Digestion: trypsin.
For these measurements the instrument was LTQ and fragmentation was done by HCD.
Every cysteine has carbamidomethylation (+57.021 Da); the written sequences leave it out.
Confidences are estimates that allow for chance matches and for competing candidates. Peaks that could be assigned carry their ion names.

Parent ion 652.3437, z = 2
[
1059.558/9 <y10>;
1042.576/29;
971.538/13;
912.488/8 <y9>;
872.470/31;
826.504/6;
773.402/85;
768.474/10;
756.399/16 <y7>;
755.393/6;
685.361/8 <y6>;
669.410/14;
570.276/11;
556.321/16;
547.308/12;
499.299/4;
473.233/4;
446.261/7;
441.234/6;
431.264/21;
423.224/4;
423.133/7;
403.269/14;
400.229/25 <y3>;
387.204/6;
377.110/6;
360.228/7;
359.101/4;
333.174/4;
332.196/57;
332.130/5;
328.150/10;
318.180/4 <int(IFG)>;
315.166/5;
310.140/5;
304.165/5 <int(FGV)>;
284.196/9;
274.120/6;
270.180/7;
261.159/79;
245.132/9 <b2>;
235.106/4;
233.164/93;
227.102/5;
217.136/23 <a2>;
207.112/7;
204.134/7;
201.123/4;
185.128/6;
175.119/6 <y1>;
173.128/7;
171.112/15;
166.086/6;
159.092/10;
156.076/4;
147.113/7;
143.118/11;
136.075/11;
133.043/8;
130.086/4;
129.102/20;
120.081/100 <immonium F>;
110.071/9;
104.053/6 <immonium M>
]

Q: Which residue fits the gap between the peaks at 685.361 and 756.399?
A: The gap amounts to 71.038; the matching residue is alanine (A) at residue mass 71.037.

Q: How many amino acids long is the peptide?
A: The peptide has 12 residues.

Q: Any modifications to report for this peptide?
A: No, none to report.

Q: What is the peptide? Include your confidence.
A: MIFGVAGIDPQR
Estimated probability: 99%

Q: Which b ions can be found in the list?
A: b2.

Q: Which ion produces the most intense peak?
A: The ion observed at m/z 120.081 is immonium F. It represents the immonium ion of phenylalanine.

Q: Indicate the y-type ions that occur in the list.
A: y1, y3, y6, y7, y9 and y10.

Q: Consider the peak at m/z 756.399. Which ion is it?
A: The peak at m/z 756.399 is assigned to y7, which represents the last 7 residues (AGIDPQR), charge 1+.